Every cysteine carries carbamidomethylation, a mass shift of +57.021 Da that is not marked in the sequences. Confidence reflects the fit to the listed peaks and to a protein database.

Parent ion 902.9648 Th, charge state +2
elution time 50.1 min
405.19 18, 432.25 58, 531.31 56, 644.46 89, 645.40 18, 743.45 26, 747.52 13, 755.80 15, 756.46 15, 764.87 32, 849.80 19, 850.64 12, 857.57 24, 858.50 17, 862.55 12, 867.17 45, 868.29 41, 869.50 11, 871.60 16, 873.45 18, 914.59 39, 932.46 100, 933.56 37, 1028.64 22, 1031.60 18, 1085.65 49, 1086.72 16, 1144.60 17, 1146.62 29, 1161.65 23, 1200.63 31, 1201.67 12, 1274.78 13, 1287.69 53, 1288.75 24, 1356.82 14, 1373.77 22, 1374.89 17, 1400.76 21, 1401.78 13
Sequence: LYQLSDGNGNVLVQER
Assignment confidence: confident, 99%
Other candidates: -
Modified residues: none; Chemical formula: C77H125N23O27; Mass error: +1.9 ppm; Share of listed intensity explained: 64%; Backbone bonds with an ion: 12 of 15; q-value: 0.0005; Precursor neutral mass: 1803.915 Da; Order taken from the database: L1-Y2, Q14-R16
Fragment annotation:
b3	405.19
y3	432.25
y4	531.31
y5	644.46
y5 isotope	645.40
y6	743.45
y14²⁺	764.87
y7	857.57
b8-H2O	873.45
y8	914.59
y9	1028.64
y10	1085.65
y10 isotope	1086.72
b11-NH3	1144.60
b11	1161.65
y11	1200.63
y11 isotope	1201.67
b12	1274.78
y12	1287.69
y12 isotope	1288.75
b13-NH3	1356.82
b13	1373.77
b13 isotope	1374.89
y13	1400.76
y13 isotope	1401.78

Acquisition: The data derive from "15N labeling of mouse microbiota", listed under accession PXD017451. Enzyme: trypsin. The mass spectrometer used was LTQ Orbitrap Elite, with CID as the fragmentation method. Low-resolution MS/MS; allow 0.5 m/z on fragment masses.